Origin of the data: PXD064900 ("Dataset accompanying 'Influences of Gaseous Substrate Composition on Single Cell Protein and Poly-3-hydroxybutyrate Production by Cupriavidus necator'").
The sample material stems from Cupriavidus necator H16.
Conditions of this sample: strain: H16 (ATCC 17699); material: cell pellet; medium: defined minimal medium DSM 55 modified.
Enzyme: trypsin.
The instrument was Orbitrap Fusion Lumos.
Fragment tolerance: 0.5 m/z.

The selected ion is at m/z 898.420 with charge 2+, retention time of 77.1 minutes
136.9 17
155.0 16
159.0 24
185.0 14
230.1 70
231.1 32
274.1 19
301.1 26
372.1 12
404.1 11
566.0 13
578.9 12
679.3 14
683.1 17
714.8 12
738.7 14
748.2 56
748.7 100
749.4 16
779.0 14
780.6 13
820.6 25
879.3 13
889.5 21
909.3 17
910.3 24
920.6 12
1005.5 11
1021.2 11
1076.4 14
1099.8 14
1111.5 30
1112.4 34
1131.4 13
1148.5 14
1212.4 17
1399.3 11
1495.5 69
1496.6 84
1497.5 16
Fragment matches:
- 274.1: y2 +VR
- 679.3: y5 +LYE
- 909.3: y7 +ET
- 1111.5: y9 +SD
- 1495.5: y13
- 748.7: y13²⁺
- 159.0: b2 +SA
- 230.1: b3 +A
- 301.1: b4 +A
- 566.0: b7-H2O or y4
- 1212.4: y10 or b13-H2O
- 889.5: precursor-H2O²⁺
Match: SAAAPGETSDETLYEVR, 99%
Modified residues: none; Calculated monoisotopic mass: 1794.8272 Da; Share of listed intensity explained: 43%; Bond coverage: 7 of 16; Order not fixed by the main ion series: S1-A2, P5-T8, S9-D10, E11-T12, L13-E15, V16-R17